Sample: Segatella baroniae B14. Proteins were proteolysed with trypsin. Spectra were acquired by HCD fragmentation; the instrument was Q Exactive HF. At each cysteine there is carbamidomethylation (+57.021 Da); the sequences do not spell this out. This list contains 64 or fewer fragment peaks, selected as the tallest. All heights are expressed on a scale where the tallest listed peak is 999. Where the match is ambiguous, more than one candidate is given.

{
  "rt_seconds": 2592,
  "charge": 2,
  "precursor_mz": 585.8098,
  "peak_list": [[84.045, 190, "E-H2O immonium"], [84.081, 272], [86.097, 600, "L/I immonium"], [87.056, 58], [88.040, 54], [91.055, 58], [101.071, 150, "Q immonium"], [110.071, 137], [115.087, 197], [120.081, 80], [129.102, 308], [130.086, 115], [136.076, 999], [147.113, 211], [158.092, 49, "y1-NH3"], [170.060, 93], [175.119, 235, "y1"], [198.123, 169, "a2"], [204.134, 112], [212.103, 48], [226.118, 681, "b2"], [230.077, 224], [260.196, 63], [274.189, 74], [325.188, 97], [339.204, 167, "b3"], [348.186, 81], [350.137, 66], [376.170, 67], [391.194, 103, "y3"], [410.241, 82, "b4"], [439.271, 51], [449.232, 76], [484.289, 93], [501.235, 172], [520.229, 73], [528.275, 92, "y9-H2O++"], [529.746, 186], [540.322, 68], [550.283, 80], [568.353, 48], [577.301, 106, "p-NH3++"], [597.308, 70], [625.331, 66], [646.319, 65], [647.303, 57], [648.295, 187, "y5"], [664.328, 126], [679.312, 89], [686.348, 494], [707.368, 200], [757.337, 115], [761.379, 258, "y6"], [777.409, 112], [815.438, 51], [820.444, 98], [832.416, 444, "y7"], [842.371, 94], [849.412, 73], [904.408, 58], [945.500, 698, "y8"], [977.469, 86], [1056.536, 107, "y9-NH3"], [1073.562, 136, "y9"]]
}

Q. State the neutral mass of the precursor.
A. In daltons, 1169.605, from (m/z − 1.00728) × 2.

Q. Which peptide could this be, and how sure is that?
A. {"PQLALQESER": "99%"}